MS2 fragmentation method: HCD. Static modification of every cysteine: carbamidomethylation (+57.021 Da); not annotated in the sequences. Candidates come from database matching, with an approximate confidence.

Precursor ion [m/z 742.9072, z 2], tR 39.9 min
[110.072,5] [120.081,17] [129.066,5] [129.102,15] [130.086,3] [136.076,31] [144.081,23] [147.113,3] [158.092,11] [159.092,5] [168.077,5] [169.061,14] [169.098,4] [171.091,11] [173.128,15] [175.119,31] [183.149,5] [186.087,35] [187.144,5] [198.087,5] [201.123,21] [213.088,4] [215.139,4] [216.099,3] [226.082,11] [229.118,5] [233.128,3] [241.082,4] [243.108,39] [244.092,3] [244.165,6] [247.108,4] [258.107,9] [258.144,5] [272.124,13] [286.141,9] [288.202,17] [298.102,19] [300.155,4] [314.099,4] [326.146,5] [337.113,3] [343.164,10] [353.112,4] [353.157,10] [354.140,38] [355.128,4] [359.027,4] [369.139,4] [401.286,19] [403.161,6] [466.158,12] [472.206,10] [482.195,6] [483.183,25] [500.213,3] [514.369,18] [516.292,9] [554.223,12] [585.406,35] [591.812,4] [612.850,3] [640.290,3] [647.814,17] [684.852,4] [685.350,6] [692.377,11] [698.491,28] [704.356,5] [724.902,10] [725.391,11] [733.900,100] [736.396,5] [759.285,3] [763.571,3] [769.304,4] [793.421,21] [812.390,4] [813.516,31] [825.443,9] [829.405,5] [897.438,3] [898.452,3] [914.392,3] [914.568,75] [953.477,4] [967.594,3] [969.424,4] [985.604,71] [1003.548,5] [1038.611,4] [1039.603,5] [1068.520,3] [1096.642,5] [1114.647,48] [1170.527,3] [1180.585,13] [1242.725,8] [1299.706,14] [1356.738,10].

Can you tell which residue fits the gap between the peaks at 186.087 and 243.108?
The spacing of 57.021 matches glycine (G), whose residue mass is 57.021.

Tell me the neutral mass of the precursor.
The calculation (m/z − 1.00728) × 2 returns 1483.800 Da.

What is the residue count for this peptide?
Length: 14 residues.

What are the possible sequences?
QGGQEATDIALLLR (confidence 99%)

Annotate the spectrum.
175.119 = y1, 288.202 = y2, 401.286 = y3, 514.369 = y4, 585.406 = y5, 698.491 = y6, 813.516 = y7, 914.568 = y8, 985.604 = y9, 1114.647 = y10, 1356.738 = y13, 186.087 = b2, 243.108 = b3, 500.213 = b5, 967.594 = y9-H2O, 1096.642 = y10-H2O, 612.850 = y11-H2O++, 168.077 = b2-H2O, 169.061 = b2-NH3, 226.082 = b3-NH3, 353.157 = b4-H2O, 354.140 = b4-NH3, 482.195 = b5-H2O, 483.183 = b5-NH3, 554.223 = b6-NH3, 769.304 = b8-H2O, 1180.585 = b12-NH3, 158.092 = a2, 733.900 = precursor-H2O++, 201.123 = internal-DI-CO, 229.118 = internal-DI, 258.107 = internal-QE, 300.155 = internal-DIA

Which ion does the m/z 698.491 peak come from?
At m/z 698.491: y6, corresponding to the last 6 residues (IALLLR), charge 1+.